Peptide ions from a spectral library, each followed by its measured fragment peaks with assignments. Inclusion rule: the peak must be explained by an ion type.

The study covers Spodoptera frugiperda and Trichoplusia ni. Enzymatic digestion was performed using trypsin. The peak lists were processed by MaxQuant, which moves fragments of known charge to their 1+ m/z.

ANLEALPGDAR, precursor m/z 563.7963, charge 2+
246.156   1.000 y(2)+
186.087   0.819 b(2)+
175.119   0.729 y(1)+
515.258   0.704 y(5)+
699.378   0.541 y(7)+
828.420   0.353 y(8)+
628.347   0.213 y(6)+
169.061   0.206 b(2)-NH3+
158.092   0.166 a(2)+
244.092   0.160 int(GDA)
314.172   0.155 int(LEA)
941.501   0.154 y(9)+
299.172   0.146 b(3)+
498.231   0.122 y(5)-NH3+
411.185   0.103 b(4)-NH3+
341.145   0.094 int(PGDA)
383.192   0.085 int(LPGD)
Estimated confidence: 99%

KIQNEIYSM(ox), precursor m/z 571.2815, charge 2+
253.085   1.000 y(2)+
166.053   0.997 y(1)+
189.087   0.430 y(2)-CH4SO+
136.076   0.374 imm Y
235.075   0.173 y(2)-H2O+
372.151   0.158 int(QNE)
613.330   0.142 b(5)+
726.414   0.133 b(6)+
398.138   0.121 y(3)-H2O+
357.176   0.109 int(NEI)
485.234   0.105 int(IQNE)
596.303   0.101 b(5)-NH3+
416.148   0.095 y(3)+
244.093   0.088 int(NE)
698.420   0.070 a(6)+
370.245   0.061 b(3)+
243.108   0.057 int(QN)
709.390   0.055 b(6)-NH3+
354.141   0.046 int(QNE-H2O)
352.234   0.045 b(3)-H2O+
226.082   0.045 int(NE-H2O)
889.477   0.045 b(7)+
242.149   0.039 int(IQ)
214.191   0.038 a(2)+
242.186   0.028 b(2)+
224.175   0.028 b(2)-H2O+
861.481   0.027 a(7)+
585.336   0.025 a(5)+
353.215   0.024 b(3)-NH3+
243.133   0.021 int(EI)
Estimated confidence: 99%

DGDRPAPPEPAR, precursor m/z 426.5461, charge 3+
612.273   1.000 b(6)+
569.305   0.929 y(5)+
343.209   0.797 y(3)+
584.278   0.510 a(6)+
175.119   0.419 y(1)+
709.326   0.368 b(7)+
666.357   0.243 y(6)+
326.182   0.146 y(3)-NH3+
444.183   0.145 b(4)+
681.333   0.132 a(7)+
541.236   0.111 b(5)+
472.252   0.107 y(4)+
325.198   0.088 y(3)-H2O+
454.241   0.075 y(4)-H2O+
158.092   0.053 y(1)-NH3+
172.107   0.052 y(3)++
246.155   0.045 y(2)+
Estimated confidence: 99%

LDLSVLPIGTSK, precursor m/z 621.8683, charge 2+
129.102   1.000 y(1)-H2O+
602.352   0.883 y(6)+
147.113   0.863 y(1)+
229.118   0.858 b(2)+
201.123   0.729 a(2)+
130.086   0.593 y(1)-NH3+
901.520   0.436 y(9)+
342.201   0.363 b(3)+
715.441   0.319 y(7)+
392.216   0.288 y(4)+
Estimated confidence: 99%

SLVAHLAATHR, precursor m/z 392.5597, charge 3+
173.128   1.000 a(2)+
110.071   0.621 imm H
555.300   0.508 y(5)+
668.383   0.443 y(6)+
175.119   0.359 y(1)+
805.440   0.321 y(7)+
308.171   0.244 int(VAH)
209.103   0.205 int(AH)
251.149   0.146 int(HL)
201.123   0.135 b(2)+
876.479   0.119 y(8)+
223.155   0.105 int(HL-CO)
173.093   0.093 int(AT)
484.262   0.088 y(4)+
145.097   0.085 int(AT-CO)
155.081   0.081 int(AT-H2O)
158.092   0.062 y(1)-NH3+
322.187   0.059 int(AHL)
181.109   0.057 int(AH-CO)
975.546   0.056 y(9)+
413.223   0.048 y(3)+
312.178   0.046 y(2)+
651.358   0.031 y(6)-NH3+
Estimated confidence: 99%

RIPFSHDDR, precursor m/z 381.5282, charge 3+
270.192   1.000 b(2)+
110.072   0.855 imm H
290.146   0.583 y(2)+
175.119   0.493 y(1)+
405.172   0.347 y(3)+
629.263   0.268 y(5)+
271.619   0.261 y(4)++
486.318   0.246 a(4)+
514.314   0.199 b(4)+
242.197   0.190 a(2)+
542.231   0.174 y(4)+
573.350   0.148 a(5)+
601.345   0.138 b(5)+
583.333   0.120 b(5)-H2O+
611.251   0.117 y(5)-H2O+
157.108   0.111 y(1)-H2O+
1142.568   0.107 p+
225.098   0.084 int(SH)
120.081   0.075 imm F
183.149   0.075 int(IP-CO)
112.087   0.075 imm R-NH3
253.093   0.065 int(HD)
158.092   0.062 y(1)-NH3+
253.166   0.061 b(2)-NH3+
776.330   0.052 y(6)+
184.126   0.050 b(3)++
497.285   0.043 b(4)-NH3+
350.217   0.041 b(3)-NH3+
873.384   0.033 y(7)+
197.103   0.028 int(SH-CO)
388.146   0.027 y(3)-NH3+
211.144   0.027 int(IP)
367.244   0.027 b(3)+
368.120   0.025 int(HDD)
340.125   0.024 int(SHD)
Estimated confidence: 99%